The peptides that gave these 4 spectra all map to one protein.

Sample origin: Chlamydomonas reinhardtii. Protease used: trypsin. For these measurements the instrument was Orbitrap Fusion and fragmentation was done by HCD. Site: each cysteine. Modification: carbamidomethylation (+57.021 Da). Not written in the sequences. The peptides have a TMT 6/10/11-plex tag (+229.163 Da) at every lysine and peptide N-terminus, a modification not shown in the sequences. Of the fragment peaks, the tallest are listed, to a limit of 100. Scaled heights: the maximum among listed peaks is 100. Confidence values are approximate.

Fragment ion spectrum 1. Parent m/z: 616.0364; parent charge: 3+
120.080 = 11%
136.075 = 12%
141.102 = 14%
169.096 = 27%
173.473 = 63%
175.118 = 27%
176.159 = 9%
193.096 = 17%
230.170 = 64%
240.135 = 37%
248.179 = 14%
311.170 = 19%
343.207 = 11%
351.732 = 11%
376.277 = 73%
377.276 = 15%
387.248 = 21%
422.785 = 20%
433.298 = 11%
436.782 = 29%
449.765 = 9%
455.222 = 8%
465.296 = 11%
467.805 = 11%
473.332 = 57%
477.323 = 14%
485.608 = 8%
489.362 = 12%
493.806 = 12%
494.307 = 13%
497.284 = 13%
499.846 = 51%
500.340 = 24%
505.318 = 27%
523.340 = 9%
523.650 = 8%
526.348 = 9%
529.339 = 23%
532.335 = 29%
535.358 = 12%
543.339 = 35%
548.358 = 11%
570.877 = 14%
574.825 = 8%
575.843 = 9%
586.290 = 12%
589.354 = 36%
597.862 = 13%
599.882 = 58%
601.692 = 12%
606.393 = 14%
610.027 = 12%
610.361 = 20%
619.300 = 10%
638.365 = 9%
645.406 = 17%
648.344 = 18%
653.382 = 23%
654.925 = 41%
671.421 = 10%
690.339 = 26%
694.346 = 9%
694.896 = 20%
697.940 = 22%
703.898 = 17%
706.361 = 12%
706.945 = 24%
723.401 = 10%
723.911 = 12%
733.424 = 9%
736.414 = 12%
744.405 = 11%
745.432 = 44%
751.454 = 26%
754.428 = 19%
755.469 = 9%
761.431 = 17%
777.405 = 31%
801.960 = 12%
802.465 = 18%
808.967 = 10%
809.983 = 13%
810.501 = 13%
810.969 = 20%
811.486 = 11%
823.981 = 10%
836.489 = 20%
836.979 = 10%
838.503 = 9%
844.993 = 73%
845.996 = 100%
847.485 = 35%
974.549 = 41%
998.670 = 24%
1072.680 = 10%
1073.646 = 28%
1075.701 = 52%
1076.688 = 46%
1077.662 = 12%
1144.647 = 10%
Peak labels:
y1 175.118
y5 648.344
y6 761.431
y9 974.549
y11 1144.647
y12(2+) 751.454
b2(2+) 351.732
b3(2+) 387.248
b4(2+) 436.782
b5(2+) 465.296
b6(2+) 493.806
b7(2+) 543.339
b8(2+) 599.882
b10(2+) 706.945
b12(2+) 836.489
y6-NH3 744.405
b3-H2O 755.469
b10-H2O(2+) 697.940
precursor-H2O(3+) 610.027
precursor-NH3(3+) 610.361
whole tag 230.170
b6(2+) 13C 494.307
Rank 1: DKAVGGVLITMQR (0.99)

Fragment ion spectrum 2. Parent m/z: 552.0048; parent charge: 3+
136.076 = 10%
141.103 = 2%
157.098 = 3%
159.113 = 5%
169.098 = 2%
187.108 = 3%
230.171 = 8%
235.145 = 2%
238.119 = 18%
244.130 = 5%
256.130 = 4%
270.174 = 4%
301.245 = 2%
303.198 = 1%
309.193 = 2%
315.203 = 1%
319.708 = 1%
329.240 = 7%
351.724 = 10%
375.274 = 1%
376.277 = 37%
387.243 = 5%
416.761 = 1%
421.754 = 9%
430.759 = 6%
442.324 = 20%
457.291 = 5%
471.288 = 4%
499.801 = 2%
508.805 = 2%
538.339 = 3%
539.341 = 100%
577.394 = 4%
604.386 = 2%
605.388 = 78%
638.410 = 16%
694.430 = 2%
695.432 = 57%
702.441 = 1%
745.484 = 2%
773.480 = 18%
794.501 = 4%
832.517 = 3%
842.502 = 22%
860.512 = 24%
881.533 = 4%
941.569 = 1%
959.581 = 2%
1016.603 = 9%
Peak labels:
y1 376.277
y2 539.341
y2(2+) 270.174
y3 638.410
y3(2+) 319.708
y4 695.432
y5 794.501
y6 881.533
b1 329.240
b2 442.324
b3 605.388
b4 702.441
b5 773.480
b6 860.512
b7 959.581
b8 1016.603
b6-H2O 842.502
b7-H2O 941.569
a1 301.245
a3 577.394
a5 745.484
a6 832.517
internal PA-CO 141.103
internal VG 157.098
internal SV-CO 159.113
internal PA 169.098
internal SV 187.108
internal PAS-H2O 238.119
internal SVG 244.130
internal PAS 256.130
imm. Y 136.076
whole tag 230.171
Rank 1: VLYPASVGVYK (0.99)

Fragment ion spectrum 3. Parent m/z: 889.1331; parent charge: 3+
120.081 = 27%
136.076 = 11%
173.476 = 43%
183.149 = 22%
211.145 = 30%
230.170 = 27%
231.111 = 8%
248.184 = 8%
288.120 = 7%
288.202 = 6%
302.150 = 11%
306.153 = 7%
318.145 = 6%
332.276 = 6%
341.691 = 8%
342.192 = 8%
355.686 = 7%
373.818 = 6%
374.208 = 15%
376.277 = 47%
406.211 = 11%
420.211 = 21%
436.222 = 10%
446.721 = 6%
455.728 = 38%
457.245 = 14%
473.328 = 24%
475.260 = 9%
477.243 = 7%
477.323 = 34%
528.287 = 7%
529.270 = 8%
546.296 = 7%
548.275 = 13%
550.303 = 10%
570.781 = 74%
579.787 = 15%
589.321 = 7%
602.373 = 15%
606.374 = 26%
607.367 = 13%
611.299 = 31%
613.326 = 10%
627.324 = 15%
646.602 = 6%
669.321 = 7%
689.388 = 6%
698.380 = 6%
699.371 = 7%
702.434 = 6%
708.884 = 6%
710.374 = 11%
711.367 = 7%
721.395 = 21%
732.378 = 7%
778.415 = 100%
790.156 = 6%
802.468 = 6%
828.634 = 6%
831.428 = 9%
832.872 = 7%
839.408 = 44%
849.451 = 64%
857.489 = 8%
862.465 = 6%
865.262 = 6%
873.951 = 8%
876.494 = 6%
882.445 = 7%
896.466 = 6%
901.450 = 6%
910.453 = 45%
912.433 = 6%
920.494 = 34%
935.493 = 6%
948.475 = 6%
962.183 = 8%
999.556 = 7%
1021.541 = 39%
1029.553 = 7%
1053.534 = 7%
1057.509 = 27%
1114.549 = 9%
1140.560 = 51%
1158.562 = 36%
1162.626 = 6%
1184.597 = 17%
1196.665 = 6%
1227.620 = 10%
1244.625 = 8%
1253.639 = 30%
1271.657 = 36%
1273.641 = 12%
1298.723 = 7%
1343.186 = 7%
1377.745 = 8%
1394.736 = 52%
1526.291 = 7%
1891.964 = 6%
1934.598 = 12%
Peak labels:
y1 376.277
y2 477.323
y3 606.374
y4 721.395
y5 778.415
y6 849.451
y7 920.494
y8 1021.541
y9 1184.597
y11 1394.736
b3 611.299
b3(2+) 306.153
b4 710.374
b4(2+) 355.686
b5 839.408
b5(2+) 420.211
b6 910.453
b6(2+) 455.728
b7 1057.509
b7(2+) 529.270
b8 1158.562
b8(2+) 579.787
b9 1271.657
y6-H2O 831.428
b6-H2O(2+) 446.721
b8-H2O 1140.560
b8-H2O(2+) 570.781
b9-H2O 1253.639
b9-H2O(2+) 627.324
b11-H2O(2+) 732.378
b15-H2O(2+) 935.493
internal IP-CO 183.149
internal IP 211.145
internal PLY 374.208
internal PLYT 475.260
internal PLYTA 546.296
imm. F 120.081
imm. Y 136.076
whole tag 230.170
Rank 1: HEDVEAFTIPLYTAAGDETK (0.99)

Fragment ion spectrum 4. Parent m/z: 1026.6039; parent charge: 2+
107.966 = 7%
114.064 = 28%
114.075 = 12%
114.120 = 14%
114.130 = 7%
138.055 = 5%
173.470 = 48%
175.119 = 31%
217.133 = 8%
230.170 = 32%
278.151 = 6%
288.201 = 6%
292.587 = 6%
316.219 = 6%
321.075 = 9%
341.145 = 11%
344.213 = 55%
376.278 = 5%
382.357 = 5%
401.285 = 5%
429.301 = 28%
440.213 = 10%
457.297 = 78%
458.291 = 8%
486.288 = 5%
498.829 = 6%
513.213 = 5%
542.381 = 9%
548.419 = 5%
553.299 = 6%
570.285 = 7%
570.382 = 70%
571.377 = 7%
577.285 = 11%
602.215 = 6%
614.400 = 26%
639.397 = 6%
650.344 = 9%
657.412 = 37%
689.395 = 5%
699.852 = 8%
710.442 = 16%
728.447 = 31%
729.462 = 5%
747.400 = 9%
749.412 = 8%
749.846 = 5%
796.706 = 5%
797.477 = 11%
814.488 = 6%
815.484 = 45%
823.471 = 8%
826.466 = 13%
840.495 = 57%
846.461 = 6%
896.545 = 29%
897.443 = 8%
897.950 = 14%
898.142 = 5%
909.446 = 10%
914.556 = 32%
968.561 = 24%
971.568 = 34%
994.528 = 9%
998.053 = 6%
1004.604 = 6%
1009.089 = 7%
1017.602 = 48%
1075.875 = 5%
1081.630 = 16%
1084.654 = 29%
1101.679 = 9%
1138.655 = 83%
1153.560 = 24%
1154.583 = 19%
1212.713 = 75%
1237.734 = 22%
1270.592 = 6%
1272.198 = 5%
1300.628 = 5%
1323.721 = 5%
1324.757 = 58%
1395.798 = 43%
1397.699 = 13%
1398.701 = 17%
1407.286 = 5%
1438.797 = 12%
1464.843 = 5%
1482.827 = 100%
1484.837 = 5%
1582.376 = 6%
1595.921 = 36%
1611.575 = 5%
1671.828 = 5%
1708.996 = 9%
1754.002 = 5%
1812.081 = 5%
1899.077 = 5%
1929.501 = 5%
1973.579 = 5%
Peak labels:
y1 175.119
y2 288.201
y3 401.285
y5 614.400
y7 840.495
y8 968.561
y9 1081.630
y10 1138.655
y11 1237.734
y12 1324.757
y13 1395.798
y14 1482.827
y15 1595.921
y16 1708.996
b1 344.213
b2 457.297
b3 570.382
b4 657.412
b5 728.447
b6 815.484
b7 914.556
b8 971.568
b9 1084.654
b10 1212.713
b12 1438.797
y7-NH3 823.471
y13-H2O(2+) 689.395
b4-H2O 639.397
b5-H2O 710.442
b6-H2O 797.477
b7-H2O 896.545
a1 316.219
a2 429.301
a3 542.381
precursor-H2O(2+) 1017.602
internal PEN 341.145
internal PENV 440.213
internal PENVL 553.299
whole tag 230.170
Rank 1: NLLSASVGLQPENVLIR (0.99)

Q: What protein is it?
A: Flagellar associated protein (CHLRE_02g077750v5, A0A2K3E094).

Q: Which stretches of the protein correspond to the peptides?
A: HEDVEAFTIPLYTAAGDETK (185-204), NLLSASVGLQPENVLIR (368-384), DKAVGGVLITMQR (722-734), VLYPASVGVYK (755-765).

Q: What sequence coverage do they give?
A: 8%, that is 61 of 773 residues.